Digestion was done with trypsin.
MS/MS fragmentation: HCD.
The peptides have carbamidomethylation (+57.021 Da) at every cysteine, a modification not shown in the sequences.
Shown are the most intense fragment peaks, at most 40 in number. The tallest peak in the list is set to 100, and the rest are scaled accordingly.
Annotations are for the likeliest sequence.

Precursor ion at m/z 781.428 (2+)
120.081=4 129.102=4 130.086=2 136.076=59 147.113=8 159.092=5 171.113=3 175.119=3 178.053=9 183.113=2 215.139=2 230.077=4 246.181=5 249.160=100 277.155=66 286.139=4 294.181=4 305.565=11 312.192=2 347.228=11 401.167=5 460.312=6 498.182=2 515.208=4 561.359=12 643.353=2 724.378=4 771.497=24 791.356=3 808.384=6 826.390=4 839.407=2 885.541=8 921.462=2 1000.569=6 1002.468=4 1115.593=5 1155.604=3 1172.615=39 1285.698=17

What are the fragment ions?
147.113 y1 | 246.181 y2 | 347.228 y3 | 460.312 y4 | 561.359 y5 | 771.497 y7 | 885.541 y8 | 1000.569 y9 | 1115.593 y10 | 1172.615 y11 | 1285.698 y12 | 643.353 y12(2+) | 277.155 b2 | 791.356 b7 | 129.102 y1-H2O | 130.086 y1-NH3 | 249.160 a2 | 171.113 int IG | 215.139 int LT | 230.077 int DN | 286.139 int IGD | 294.181 int PLT-H2O | 312.192 int PLT | 401.167 int IGDD | 136.076 imm. Y

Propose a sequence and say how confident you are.
IYIGDDNPLTLTVK
Posterior probability: 0.99

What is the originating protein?
Integrin alpha-V (Itgav, P43406), residues 647 to 660.

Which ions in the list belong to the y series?
y1, y2, y3, y4, y5, y7, y8, y9, y10, y11 and y12.

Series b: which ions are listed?
b2 and b7.

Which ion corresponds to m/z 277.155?
At m/z 277.155: b2, corresponding to the first 2 residues (IY), charge 1+.